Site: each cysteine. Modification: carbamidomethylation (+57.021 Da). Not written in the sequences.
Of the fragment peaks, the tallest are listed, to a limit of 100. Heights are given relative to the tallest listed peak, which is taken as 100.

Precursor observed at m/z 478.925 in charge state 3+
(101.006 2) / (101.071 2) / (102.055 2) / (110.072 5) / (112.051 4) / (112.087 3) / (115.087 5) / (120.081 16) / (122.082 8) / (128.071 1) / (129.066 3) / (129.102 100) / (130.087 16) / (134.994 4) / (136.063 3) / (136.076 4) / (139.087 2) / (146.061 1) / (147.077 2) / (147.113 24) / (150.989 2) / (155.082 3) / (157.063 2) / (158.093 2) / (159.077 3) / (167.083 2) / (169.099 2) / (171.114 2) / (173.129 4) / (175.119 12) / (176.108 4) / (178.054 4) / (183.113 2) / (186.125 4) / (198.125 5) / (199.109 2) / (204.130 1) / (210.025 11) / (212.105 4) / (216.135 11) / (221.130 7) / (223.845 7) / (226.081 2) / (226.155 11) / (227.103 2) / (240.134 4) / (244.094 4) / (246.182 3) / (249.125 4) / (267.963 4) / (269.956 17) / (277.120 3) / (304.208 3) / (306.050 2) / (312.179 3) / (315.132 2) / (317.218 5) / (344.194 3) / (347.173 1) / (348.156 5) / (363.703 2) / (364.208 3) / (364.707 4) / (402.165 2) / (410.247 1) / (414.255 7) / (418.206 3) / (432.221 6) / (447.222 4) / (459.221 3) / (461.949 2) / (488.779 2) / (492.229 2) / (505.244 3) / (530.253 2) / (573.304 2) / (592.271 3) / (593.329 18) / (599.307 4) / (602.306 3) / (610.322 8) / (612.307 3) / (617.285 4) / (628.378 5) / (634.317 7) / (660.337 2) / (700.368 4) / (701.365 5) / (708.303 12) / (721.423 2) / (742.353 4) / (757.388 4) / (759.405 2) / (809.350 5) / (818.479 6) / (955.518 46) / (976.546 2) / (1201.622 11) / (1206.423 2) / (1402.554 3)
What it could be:
#1 SKQDASPKP[+15.9949]YAVK: likely, 75%
Neutral mass: 1433.753 Da
Marked peaks: 101.071 (imm(Q)) | 129.102 (y1-H2O) | 130.087 (y1-NH3) | 136.076 (imm(Y)) | 147.113 (y1) | 198.125 (b2-H2O) | 199.109 (b2-NH3) | 216.135 (b2) | 246.182 (y2) | 315.132 (int. QDA) | 317.218 (y3) | 344.194 (b3) | 348.156 (int. P[+15.9949]YA) | 402.165 (int. QDAS) | 447.222 (int. P[+15.9949]YAV) | 459.221 (b4) | 488.779 (y9^2) | 530.253 (b5) | 573.304 (int. PKP[+15.9949]YA) | 593.329 (y5) | 610.322 (y11^2) | 617.285 (b6) | 721.423 (y6) | 818.479 (y7) | 976.546 (y9) | 1201.622 (y11-H2O)

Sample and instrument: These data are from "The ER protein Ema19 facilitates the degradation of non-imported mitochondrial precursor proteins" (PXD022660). The study's record names Chlamydomonas reinhardtii and Saccharomyces cerevisiae. The sample: material: cell lysate; medium: full medium with 2% glucose; extract: GFP-Trap co-immunoprecipitation, on-bead tryptic digest. Proteolytic enzyme: trypsin. Measurements were performed with Q Exactive HF as the instrument. Multiply charged fragments may be listed at their singly charged m/z, since the data were charge-deconvoluted.